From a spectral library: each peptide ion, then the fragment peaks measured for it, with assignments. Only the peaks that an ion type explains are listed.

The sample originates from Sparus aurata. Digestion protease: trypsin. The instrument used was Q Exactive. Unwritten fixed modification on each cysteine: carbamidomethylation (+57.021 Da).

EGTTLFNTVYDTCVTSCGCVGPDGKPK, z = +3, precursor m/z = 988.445
215.1376   18 "internal TL" | 216.0963   20 "internal NT" | 226.1533   17 "y2-H2O" | 244.1638   81 "y2" | 262.1167   14 "internal FN" | 270.1063   34 "b3-H2O"
288.1169   16 "b3" | 297.1527   11 "internal NTV-H2O" | 315.1638   13 "internal NTV" | 327.1273   19 "internal GPDG" | 345.1542   17 "internal FNT-H2O" | 355.2296   11 "y3-NH3"
363.1632   24 "internal FNT" | 371.1531   85 "b4-H2O" | 389.1638   12 "b4" | 398.2005   17 "internal PDGK" | 429.2791   67 "y4" | 462.2311   11 "internal FNTV"
484.2365   43 "b5-H2O" | 631.2985   16 "b6-H2O" | 641.3570   29 "y6" | 698.3779   99 "y7" | 797.4474   23 "y8" | 802.3513   10 "y15-H2O²⁺"
846.3902   12 "b8-H2O" | 861.8760   22 "y16²⁺" | 919.3909   12 "y17²⁺" | 919.8904   20 "y17²⁺ isotope" | 992.4167   10 "y18-NH3²⁺" | 1000.9227   50 "y18²⁺"
1014.4971   49 "y10" | 1050.4606   24 "y19²⁺" | 1100.9761   24 "y20²⁺" | 1149.4939   15 "y21-NH3²⁺" | 1157.9991   36 "y21²⁺" | 1174.5276   38 "y11"
1222.5266   12 "y22-H2O²⁺" | 1223.0236   24 "y22-NH3²⁺" | 1231.5342   50 "y22²⁺" | 1261.5573   64 "y12" | 1288.0784   16 "y23²⁺" | 1362.6044   100 "y13"
1461.6710   31 "y14" | 1621.6957   24 "y15" | 1722.7506   20 "y16" | 1837.7789   21 "y17" | 2000.8431   30 "y18"
P(correct): 99%

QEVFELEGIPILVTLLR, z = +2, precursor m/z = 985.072
175.1188   11 "y1" | 240.0972   14 "b2-H2O" | 258.1079   31 "b2" | 277.1180   21 "internal FE" | 339.1666   10 "b3-H2O" | 340.1497   14 "b3-NH3"
357.1754   17 "b3" | 487.2184   11 "b4-NH3" | 502.3351   8 "y4" | 616.2588   10 "b5-NH3" | 924.6222   100 "y8" | 1094.7258   51 "y10"
1223.7723   48 "y11" | 1336.8510   38 "y12" | 1465.8966   12 "y13" | 1466.9037   15 "y13 isotope" | 1612.9602   26 "y14"
P(correct): 99%

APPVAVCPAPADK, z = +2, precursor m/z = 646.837
129.1016   11 "y1-H2O" | 130.0856   5 "y1-NH3" | 133.0422   9 "immonium C(cam)" | 141.1013   100 "a2" | 147.1118   12 "y1" | 167.1170   2 "internal PP-CO"
169.0961   67 "b2" | 169.1325   15 "internal PV-CO" | 171.1116   2 "internal VA" | 195.1117   4 "internal PP" | 197.1271   11 "internal PV" | 238.1537   1 "a3"
244.1277   1 "y2-H2O" | 260.1046   2 "internal VC" | 262.1378   9 "y2" | 266.1480   17 "b3" | 268.1638   12 "internal PVA" | 284.1221   7 "internal PAD"
294.1792   8 "internal PPV" | 329.1255   6 "internal CPA" | 331.1409   4 "internal AVC" | 333.1746   3 "y3" | 337.1869   2 "internal PAPA" | 337.2207   8 "a4"
365.2158   15 "b4" | 367.2317   5 "internal PVAV" | 408.2576   2 "a5" | 412.2162   5 "y4-H2O" | 428.1930   4 "internal AVCP" | 430.2269   45 "y4"
436.2529   10 "b5" | 452.2128   4 "internal PAPAD" | 464.2836   6 "internal PPVAV" | 501.2636   4 "y5" | 507.3268   2 "a6" | 527.2614   6 "internal PVAVC"
535.3202   6 "b6" | 562.7882   12 "y11²⁺" | 580.3063   3 "y6-H2O" | 598.3154   40 "y6" | 611.3143   59 "y12²⁺" | 624.3126   5 "internal PPVAVC"
638.3256   1 "precursor-NH3²⁺" | 667.3589   3 "a7" | 695.3497   11 "b7" | 740.3352   2 "y7-H2O" | 741.3187   4 "y7-NH3" | 758.3447   24 "y7"
792.4017   8 "b8" | 857.4123   17 "y8" | 863.4376   2 "b9" | 928.4489   30 "y9" | 1027.5167   11 "y10" | 1124.5692   76 "y11"
P(correct): 99%